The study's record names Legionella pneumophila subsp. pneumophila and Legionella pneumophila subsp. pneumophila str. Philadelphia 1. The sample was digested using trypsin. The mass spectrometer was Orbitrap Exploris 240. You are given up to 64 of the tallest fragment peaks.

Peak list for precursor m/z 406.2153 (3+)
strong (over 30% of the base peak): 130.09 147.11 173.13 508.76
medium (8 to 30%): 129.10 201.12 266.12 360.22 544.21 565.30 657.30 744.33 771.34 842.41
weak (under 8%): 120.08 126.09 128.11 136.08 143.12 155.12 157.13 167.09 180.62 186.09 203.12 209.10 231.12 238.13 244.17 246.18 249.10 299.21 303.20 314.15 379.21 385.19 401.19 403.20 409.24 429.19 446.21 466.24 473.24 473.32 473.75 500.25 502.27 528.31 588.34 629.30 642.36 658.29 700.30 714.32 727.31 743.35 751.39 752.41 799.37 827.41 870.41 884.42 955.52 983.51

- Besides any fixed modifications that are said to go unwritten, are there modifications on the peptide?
  The answer is yes: carbamidomethylation on H4.

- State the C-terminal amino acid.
  It is lysine (K).

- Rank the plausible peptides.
  SLAH[Carbamidomethyl]YDIGGVK, probability 90%

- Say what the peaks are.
  a2 173.13
y9 2+ 508.76
y1 147.11
y1-NH3 130.09
y1-H2O 129.10
int(AH[Carbamidomethyl]YD) 544.21
y4 360.22
y10 2+ 565.30
int(AH[Carbamidomethyl]) 266.12
b6 744.33
b2 201.12
a3 244.17
b5 629.30
y2 246.18
y3 303.20
y8 2+ 473.24
imm Y 136.08
int(AH[Carbamidomethyl]Y) 429.19
y6 588.34
b4 466.24
y9-NH3 2+ 500.25
int(LAH[Carbamidomethyl]) 379.21
int(AH[Carbamidomethyl]-CO) 238.13
y4 2+ 180.62

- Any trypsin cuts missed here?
  No.

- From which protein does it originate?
  Biotin carboxylase (lpg1829, Q5ZUG9, Legionella pneumophila), residues 429 to 439.

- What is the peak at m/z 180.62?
  m/z 180.62 is identified as y4 2+, representing the last 4 residues (GGVK), charge 2+.